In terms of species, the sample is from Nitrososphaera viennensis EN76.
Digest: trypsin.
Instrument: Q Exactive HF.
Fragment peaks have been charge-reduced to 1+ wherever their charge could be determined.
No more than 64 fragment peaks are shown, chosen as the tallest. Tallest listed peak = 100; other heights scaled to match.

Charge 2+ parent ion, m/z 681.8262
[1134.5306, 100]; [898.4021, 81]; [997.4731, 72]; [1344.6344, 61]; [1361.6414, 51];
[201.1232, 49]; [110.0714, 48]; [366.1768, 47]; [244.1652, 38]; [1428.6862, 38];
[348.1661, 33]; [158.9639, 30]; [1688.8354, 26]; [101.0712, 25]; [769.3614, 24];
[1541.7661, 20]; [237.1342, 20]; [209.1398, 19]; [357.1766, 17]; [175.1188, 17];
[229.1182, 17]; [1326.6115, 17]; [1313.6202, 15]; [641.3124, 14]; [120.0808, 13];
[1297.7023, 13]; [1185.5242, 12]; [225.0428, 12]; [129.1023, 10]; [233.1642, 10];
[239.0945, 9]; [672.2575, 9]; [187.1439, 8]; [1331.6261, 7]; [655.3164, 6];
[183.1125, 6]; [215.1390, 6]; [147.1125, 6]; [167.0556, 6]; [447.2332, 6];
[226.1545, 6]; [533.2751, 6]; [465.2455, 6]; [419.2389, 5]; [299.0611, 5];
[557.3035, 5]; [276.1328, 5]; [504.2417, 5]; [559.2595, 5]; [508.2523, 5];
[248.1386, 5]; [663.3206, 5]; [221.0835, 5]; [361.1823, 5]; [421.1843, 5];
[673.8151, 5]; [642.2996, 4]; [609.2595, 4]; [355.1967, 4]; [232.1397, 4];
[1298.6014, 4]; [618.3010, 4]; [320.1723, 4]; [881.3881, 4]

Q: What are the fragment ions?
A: 110.0714 -> immonium H, 120.0808 -> immonium F, 175.1188 -> y1, 201.1232 -> a2, 209.1398 -> VH-CO internal, 229.1182 -> b2, 237.1342 -> VH internal, 348.1661 -> b3-H2O, 361.1823 -> y3, 366.1768 -> b3, 447.2332 -> b4-H2O, 465.2455 -> b4, 508.2523 -> y4, 559.2595 -> y9-NH3^2, 655.3164 -> y5, 769.3614 -> y6, 898.4021 -> y7, 997.4731 -> y8, 1134.5306 -> y9

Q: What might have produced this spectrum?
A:
- EVHVENFFGER, high, 99%

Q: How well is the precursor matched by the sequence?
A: The m/z should be 681.8255 in theory, so the error is +1.1 ppm.

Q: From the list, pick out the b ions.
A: b2, b3 and b4.